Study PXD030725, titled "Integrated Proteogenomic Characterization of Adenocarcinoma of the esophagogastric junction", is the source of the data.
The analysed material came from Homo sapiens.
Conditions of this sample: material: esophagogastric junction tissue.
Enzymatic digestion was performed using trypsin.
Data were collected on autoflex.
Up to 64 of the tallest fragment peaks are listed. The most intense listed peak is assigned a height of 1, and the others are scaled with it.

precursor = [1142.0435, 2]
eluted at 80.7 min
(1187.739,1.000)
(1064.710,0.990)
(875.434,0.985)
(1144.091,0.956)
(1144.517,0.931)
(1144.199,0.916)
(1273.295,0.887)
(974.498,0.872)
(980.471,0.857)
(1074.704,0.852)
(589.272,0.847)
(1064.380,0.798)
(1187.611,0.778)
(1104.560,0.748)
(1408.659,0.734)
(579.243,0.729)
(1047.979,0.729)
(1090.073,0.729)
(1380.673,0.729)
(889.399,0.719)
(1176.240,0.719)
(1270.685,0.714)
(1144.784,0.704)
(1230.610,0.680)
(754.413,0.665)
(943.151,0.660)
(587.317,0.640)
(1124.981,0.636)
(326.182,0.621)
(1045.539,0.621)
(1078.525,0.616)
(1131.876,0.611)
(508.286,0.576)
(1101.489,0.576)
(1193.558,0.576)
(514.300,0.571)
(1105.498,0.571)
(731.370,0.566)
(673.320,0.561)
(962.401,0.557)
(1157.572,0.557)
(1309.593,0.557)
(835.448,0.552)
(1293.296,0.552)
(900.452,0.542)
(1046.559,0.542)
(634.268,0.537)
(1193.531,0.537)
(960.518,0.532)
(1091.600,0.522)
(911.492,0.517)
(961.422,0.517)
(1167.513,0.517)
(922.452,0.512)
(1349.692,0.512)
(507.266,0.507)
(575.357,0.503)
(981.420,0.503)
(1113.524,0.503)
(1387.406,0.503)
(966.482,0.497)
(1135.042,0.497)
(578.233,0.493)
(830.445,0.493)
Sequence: TSQDFSSLTEAAAVALIQDC[+57.0215]R [0.90]
Chemical formula: C95H155N27O36S
Calculated monoisotopic mass: 2282.0849 Da
Mass error: -5.4 ppm
Bonds covered: 7 of 20
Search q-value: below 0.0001
Protein match: GDP-D-glucose phosphorylase 1 (GDPGP1, Q6ZNW5)
Taxon: Homo sapiens
Measured neutral mass: 2282.072 Da
Peak labels:
- 578.233: y4
- 875.434: y7
- 974.498: y8
- 1045.539: y9
- 1187.611: y11
- 579.243: b5
- 1167.513: b11
- 1309.593: b13
- 1408.659: b14
- 673.320: y5-H2O